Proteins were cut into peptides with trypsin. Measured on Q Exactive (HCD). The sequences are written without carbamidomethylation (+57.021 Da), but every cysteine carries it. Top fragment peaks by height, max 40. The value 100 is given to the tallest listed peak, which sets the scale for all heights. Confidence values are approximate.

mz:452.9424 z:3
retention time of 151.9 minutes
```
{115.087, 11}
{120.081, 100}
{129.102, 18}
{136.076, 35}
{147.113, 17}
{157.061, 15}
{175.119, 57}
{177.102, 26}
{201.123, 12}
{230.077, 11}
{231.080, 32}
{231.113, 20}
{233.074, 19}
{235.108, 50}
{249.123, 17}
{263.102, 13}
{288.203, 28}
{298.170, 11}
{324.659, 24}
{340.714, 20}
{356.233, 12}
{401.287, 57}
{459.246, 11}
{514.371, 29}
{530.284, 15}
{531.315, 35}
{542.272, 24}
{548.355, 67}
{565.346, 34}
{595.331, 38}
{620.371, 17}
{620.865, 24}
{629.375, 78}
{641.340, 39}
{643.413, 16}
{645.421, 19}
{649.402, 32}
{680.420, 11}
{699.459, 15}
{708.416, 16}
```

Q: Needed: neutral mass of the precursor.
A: Taking the proton mass 1.00728 off the m/z and then multiplying by 3 gives 1355.805 Da.

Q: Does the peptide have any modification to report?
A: None to report.

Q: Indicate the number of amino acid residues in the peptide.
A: Its length is 11 residues.

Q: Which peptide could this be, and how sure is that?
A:
1) VQRPNLTFILR, probability 0.99

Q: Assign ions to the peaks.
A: {"175.119": "y1", "288.203": "y2", "401.287": "y3", "548.355": "y4", "649.402": "y5", "565.346": "y9^2", "629.375": "y10^2", "595.331": "b5", "298.170": "b5^2", "708.416": "b6", "620.371": "y10-H2O^2", "620.865": "y10-NH3^2", "680.420": "a6", "231.113": "internal TF-H2O", "249.123": "internal TF", "120.081": "immonium F"}